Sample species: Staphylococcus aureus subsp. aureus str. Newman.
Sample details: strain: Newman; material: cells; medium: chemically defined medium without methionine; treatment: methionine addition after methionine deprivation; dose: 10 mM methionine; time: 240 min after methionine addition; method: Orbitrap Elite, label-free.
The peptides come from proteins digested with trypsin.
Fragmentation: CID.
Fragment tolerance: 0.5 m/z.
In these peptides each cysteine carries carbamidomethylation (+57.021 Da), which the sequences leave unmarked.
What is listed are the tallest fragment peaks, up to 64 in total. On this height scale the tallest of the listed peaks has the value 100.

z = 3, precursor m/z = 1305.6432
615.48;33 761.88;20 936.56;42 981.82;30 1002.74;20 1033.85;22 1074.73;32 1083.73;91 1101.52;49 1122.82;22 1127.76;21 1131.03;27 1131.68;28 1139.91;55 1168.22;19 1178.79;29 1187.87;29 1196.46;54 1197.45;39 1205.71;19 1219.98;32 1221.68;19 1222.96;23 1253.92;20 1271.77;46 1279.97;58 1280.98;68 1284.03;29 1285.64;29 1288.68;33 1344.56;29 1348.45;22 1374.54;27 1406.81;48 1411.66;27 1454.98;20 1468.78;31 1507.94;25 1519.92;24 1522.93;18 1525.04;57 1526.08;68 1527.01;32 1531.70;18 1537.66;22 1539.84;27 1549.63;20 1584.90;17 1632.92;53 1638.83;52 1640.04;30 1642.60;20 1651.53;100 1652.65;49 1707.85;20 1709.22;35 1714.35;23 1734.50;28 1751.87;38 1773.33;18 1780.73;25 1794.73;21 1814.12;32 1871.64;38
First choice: LQEEDPTFHAHTDEETGQVIIGGMGELHLDILVDR (probable, 90%)
Modifications: none
Elemental formula: C169H264N46O59S
Precursor error: +7.3 ppm
Explained intensity: 23%
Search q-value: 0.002
Taxon: Staphylococcus aureus
Observed mass: 3913.908 Da
Order not shown by the fragments: L1-E3, E4-A10, H11-T12, D13-Q18, V19-I20, G22-M24, L27-R35
Assigned peaks: 615.48 (y(5) or b(5)) | 1033.85 (b(18) 2+) | 1139.91 (b(20) 2+) | 1196.46 (b(21) 2+) | 1222.96 (y(10)) | 1279.97 (y(11)) | 1374.54 (y(25) 2+) | 1406.81 (b(12)) | 1411.66 (b(26) 2+) | 1507.94 (y(14)-NH3) | 1525.04 (y(14)) | 1632.92 (b(14)-H2O) | 1773.33 (y(32) 2+)